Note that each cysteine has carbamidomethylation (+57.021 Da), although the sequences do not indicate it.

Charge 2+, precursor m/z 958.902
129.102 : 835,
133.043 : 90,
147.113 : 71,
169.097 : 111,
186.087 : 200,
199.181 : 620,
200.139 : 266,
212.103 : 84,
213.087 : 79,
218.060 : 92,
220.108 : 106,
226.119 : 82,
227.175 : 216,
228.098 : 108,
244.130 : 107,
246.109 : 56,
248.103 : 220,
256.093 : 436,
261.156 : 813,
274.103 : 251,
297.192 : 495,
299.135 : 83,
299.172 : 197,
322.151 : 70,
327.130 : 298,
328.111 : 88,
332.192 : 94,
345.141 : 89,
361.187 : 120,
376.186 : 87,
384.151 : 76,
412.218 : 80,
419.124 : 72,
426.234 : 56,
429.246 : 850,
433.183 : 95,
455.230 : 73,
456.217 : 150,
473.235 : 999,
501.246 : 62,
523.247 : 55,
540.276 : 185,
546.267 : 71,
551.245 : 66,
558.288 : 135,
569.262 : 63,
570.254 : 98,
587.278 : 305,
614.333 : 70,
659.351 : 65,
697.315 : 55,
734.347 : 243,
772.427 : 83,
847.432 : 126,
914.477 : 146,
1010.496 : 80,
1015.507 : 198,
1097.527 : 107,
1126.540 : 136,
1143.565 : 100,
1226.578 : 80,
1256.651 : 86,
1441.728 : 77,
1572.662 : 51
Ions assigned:
147.11  y1 +K
261.16  y2 +N
376.19  y3 +D
473.24  y4 +P
587.28  y5 +N
734.35  y6 +F
847.43  y7 +I
1010.50  y8 +Y
1097.53  y9 +S
1226.58  y10 +E
1572.66  y13 +GCE
274.10  b3 +DGT
345.14  b4 +A
129.10  y1-H2O
244.13  y2-NH3
455.23  y4-H2O
570.25  y5-NH3
256.09  b3-H2O
327.13  b4-H2O
384.15  b5-H2O
246.11  a3
419.12  internal CEE
133.04  immonium C(cam)
Sequence: DGTAGCEESYIFNPDNK
Chance of being right: 99%
Modified residues: only the fixed ones | Theoretical neutral mass: 1915.7894 Da | Cleavages seen: 12 of 16 | Measured neutral mass: 1915.789 Da

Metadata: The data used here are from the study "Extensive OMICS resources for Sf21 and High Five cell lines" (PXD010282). The study's record names Spodoptera frugiperda and Trichoplusia ni. Sample conditions: strain: Sf21; material: cells; extract: tryptic peptides, high pH reversed-phase prefractionated; method: MaxQuant Andromeda peak list, HCD FTMS. Peptides were generated by digestion with trypsin. These are deconvoluted peaks, so an ion of higher charge, the precursor included, can appear at its 1+ m/z.